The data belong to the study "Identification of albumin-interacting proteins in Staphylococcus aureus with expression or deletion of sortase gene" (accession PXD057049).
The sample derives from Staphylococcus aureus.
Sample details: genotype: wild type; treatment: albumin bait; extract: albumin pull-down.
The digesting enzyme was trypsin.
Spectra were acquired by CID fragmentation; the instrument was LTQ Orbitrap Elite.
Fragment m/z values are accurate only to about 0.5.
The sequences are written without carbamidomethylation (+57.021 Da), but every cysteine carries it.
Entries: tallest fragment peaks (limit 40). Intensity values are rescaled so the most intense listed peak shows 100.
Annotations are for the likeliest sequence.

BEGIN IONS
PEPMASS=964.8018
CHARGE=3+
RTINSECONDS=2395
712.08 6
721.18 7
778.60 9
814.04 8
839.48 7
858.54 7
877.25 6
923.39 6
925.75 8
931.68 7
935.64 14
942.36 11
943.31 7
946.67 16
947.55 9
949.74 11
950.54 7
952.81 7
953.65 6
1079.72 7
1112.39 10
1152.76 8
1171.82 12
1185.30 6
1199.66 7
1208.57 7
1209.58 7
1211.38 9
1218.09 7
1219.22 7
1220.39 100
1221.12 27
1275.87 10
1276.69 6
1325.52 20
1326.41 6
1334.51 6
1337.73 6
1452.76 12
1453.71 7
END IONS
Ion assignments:
* 935.64 = y8
* 1208.57 = y11
* 1337.73 = y12
* 1452.76 = y13
* 1218.09 = y23++
* 1275.87 = y24++
* 839.48 = b8
* 1199.66 = b12
* 721.18 = b14++
* 778.60 = b15++
* 1112.39 = b11 or y21++
* 1453.71 = y13 isotope
Assignment: GREDNPGIMAASKIDEGTDVNFGELTR, fairly confident, 90%
Calculated mass: 2891.3719 Da
Precursor mass error: +4.0 ppm
Intensity explained: 23%
Bond coverage: 8 of 26
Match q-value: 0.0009
From protein: Probable malate:quinone oxidoreductase 2 (mqo2, P65424)
Protein's organism: Staphylococcus aureus
Measured neutral mass: 2891.384 Da